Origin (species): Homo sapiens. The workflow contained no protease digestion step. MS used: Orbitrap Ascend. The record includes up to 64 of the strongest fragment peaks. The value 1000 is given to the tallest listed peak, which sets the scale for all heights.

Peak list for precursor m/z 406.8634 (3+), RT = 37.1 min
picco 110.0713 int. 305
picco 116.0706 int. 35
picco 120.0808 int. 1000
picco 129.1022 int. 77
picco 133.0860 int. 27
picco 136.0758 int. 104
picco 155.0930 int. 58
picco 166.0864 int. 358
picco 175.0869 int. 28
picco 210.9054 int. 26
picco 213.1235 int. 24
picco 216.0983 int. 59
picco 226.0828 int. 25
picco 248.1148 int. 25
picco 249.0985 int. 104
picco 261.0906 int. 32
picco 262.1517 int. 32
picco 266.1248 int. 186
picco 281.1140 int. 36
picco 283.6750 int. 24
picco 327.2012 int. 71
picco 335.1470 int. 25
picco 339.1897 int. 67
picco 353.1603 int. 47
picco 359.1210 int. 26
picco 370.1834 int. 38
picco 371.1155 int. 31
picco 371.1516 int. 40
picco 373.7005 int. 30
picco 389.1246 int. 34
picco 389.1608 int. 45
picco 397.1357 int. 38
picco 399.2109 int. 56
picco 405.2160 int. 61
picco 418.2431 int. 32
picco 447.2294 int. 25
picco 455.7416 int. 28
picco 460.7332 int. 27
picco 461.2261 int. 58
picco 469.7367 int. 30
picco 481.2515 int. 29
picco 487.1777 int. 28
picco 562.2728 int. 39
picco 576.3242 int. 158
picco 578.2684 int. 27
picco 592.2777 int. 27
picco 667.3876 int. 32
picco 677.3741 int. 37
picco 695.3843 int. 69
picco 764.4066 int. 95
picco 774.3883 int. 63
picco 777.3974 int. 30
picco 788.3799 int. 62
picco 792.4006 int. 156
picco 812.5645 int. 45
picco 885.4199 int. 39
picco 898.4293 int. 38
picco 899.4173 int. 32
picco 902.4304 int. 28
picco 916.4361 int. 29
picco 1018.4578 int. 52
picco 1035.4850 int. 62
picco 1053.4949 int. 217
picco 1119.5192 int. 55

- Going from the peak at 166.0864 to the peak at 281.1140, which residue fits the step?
  A gap of 115.0276 fits aspartate (D), residue mass 115.0269.

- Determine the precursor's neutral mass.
  1217.568 Da, calculated as (m/z − 1.00728) × 3.

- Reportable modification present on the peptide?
  No modification to report.

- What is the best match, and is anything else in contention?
  HQSKLTNEDF (very strong)

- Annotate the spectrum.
  y1 at 166.0864; y2 at 281.1140; b2 at 266.1248; b3 at 353.1603; b4 at 481.2515; b6 at 695.3843; b7++ at 405.2160; b8++ at 469.7367; b9 at 1053.4949; b2-H2O at 248.1148; b2-NH3 at 249.0985; b3-H2O at 335.1470; b5-H2O at 576.3242; b6-H2O at 677.3741; b6-H2O++ at 339.1897; b7-NH3 at 792.4006; b8-H2O++ at 460.7332; b8-NH3++ at 461.2261; b9-H2O at 1035.4850; a6 at 667.3876; int. QS at 216.0983; int. NED at 359.1210; immonium H at 110.0713; immonium F at 120.0808

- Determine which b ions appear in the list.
  b2, b3, b4, b6, b7, b8 and b9.

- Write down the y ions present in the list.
  y1 and y2.

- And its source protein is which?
  Protein Red (IK, Q13123), residues 27 to 36.

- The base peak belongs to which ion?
  Assignment for m/z 120.0808: immonium F, i.e. the immonium ion of phenylalanine.